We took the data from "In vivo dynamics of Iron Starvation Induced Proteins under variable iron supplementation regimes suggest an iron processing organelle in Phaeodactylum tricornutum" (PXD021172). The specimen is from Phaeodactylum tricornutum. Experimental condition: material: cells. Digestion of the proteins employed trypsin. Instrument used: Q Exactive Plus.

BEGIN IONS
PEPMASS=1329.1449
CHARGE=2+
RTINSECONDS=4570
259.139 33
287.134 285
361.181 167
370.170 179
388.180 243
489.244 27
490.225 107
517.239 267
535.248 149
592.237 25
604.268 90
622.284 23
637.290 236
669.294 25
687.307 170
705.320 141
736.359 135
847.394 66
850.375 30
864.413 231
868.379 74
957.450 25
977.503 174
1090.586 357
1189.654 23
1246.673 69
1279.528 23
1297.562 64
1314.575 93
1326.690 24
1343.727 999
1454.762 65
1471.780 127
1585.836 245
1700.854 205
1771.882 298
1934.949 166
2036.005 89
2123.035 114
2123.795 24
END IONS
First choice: [Carbamidomethyl]-TQTFSTYADNQPGVLIQVFEGER
Estimated confidence: 0.55
Other candidates: none found
Explained peaks:
259.139  a(2)
287.134  b(2)
361.181  y(3)
370.170  b(3)-H2O
388.180  b(3)
490.225  y(4)
517.239  b(4)-H2O
535.248  b(4)
604.268  b(5)-H2O
622.284  b(5)
637.290  y(5)
705.320  b(6)-H2O
736.359  y(6)
847.394  y(7)-NH3
864.413  y(7)
868.379  b(7)-H2O
977.503  y(8)
1090.586  y(9)
1189.654  y(10)
1246.673  y(11)
1326.690  y(12)-NH3
1343.727  y(12)
1454.762  y(13)-NH3
1471.780  y(13)
1585.836  y(14)
1700.854  y(15)
1771.882  y(16)
1934.949  y(17)
2036.005  y(18)
2123.035  y(19)